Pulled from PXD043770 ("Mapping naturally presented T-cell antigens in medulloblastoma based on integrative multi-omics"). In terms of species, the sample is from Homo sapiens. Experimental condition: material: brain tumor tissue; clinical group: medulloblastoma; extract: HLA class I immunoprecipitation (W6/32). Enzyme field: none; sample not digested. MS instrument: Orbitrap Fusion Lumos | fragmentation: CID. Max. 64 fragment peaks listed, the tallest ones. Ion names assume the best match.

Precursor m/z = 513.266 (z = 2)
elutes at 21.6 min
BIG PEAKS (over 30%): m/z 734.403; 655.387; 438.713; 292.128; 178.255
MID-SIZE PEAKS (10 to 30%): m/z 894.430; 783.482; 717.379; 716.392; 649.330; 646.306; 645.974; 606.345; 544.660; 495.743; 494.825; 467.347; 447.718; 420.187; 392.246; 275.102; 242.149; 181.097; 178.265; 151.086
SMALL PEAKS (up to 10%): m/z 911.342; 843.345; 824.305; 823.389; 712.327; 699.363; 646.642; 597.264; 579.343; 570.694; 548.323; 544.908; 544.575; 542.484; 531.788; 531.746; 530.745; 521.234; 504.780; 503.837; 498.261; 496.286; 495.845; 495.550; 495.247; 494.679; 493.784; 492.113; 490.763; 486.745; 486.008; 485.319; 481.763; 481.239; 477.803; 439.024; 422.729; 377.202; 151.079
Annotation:
y4 377.202
y6 606.345
y7 734.403
b2 292.128
b3 420.187
b4 521.234
b5 649.330
b7 823.389
b8 894.430
b8²⁺ 447.718
y7-H2O 716.392
y7-NH3 717.379
y8-H2O²⁺ 422.729
b2-NH3 275.102
b8-H2O²⁺ 438.713
What it could be:
#1 YQQTKSSAL (confidence 0.99)
Formula: C44H72N12O16; Matched intensity: 44%; Cleavages seen: 6 of 8; From protein: Unconventional myosin-Ib (MYO1B, O43795); Protein positions: 747-755; Taxon: Homo sapiens; Neutral mass: 1024.517 Da; Order not fixed by the main ion series: Y1-Q2